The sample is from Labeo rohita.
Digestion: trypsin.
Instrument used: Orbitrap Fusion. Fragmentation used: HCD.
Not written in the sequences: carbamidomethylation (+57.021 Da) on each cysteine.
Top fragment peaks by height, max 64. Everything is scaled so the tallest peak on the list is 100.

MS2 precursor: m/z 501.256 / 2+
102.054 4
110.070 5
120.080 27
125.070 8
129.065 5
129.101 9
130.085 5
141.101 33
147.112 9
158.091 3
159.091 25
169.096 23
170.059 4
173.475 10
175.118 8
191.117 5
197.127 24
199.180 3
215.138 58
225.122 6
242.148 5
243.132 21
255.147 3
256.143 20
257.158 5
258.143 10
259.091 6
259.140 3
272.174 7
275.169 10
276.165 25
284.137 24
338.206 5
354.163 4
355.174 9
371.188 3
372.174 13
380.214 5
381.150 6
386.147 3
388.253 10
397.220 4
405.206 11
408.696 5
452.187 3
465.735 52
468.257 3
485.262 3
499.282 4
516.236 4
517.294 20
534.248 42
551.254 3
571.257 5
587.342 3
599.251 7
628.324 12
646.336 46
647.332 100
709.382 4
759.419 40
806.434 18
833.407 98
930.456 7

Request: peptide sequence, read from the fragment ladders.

For the precursor at m/z 501.256 in charge state 2+, the neutral mass is 1000.497 Da.

y series from the C-terminal end, starting value H2O + H+ (19.018):
y1 175.118: +156.100 = R
y2 276.165: +101.047 = T
y3 405.206: +129.041 = E
y4 534.248: +129.042 = E
y5 647.332: +113.084 = L/I
y6 833.407: +186.075 = W
y7 930.456: +97.049 = P
From: last y ion; to: whole peptide (MH+); difference: 71.05 = A

b ladder as read from the N-terminus, with a proton (1.007) as the base:
b2 169.096: +168.089 = a gap (could be A + P, in either order)
b3 355.174: +186.078 = W
b4 468.257: +113.083 = L/I

Match: APWLEETR, calculated mass 1000.498 Da. Caveat: nothing in these steps tells L from I.

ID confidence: 0.99
Assignments:
Imm-E	102.054
a2+	141.101
y1-NH3+	158.091
Imm-W	159.091
b2+	169.096
y1+	175.118
internal-PW-CO	256.143
internal-EE	259.091
y2-NH3+	259.140
y2+	276.165
internal-PW	284.137
internal-LEE-H2O	354.163
b3+	355.174
internal-LEE	372.174
internal-PWL	397.220
y3+	405.206
y6-NH3++	408.696
y7++	465.735
b4+	468.257
y4-H2O+	516.236
y4+	534.248
y5+	647.332
y6+	833.407
y7+	930.456
Further peaks fit a co-eluting peptide: EIIEELQK (2+, m/z 501.28): y1+ 147.112, b2+ 243.132, y2+ 275.169, y3+ 388.253, y4+ 517.294, y5+ 646.336, y6+ 759.419